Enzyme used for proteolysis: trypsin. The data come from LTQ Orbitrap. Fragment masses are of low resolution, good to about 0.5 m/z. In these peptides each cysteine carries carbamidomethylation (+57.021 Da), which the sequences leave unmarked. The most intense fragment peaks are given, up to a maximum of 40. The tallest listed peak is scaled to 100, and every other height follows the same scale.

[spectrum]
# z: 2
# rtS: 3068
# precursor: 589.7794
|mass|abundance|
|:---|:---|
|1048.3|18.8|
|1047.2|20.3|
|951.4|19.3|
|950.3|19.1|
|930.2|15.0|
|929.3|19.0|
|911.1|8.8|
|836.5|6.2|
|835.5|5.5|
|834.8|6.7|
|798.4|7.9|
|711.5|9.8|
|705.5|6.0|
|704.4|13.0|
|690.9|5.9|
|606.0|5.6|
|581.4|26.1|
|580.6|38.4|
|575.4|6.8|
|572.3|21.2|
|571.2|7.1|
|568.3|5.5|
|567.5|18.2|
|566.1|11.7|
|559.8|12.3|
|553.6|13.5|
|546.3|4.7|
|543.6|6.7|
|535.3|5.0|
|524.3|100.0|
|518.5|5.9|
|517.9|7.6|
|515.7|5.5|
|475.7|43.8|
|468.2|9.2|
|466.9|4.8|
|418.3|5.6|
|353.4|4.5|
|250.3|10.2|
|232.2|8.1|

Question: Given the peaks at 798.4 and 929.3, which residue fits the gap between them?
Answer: Spacing 130.9 -> methionine (M), residue mass 131.0.

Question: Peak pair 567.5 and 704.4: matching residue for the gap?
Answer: They sit 136.9 apart, and that matches histidine (H) (residue mass 137.1).

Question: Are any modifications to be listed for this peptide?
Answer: Reportable modification: yes; a heavy SILAC label on K10.

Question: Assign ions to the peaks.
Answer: 232.2: y2-H2O | 250.3: y2 | 418.3: y7++ | 466.9: y8-H2O++ | 468.2: y4 | 475.7: y8++ | 524.3: y9++ | 567.5: y5 | 568.3: y5 isotope | 580.6: precursor-H2O++ | 704.4: y6 | 705.5: y6 isotope | 798.4: b7 | 835.5: y7 | 929.3: b8 | 950.3: y8

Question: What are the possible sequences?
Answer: MPDMHVSMPK(+6)
Reliability: 0.99

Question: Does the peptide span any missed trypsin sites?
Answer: No missed sites.

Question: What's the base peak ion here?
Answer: Peak at m/z 524.3, assigned y9++: the last 9 residues (PDMHVSMPK), charge 2+.

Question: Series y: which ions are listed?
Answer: y2, y4, y5, y6, y7, y8 and y9.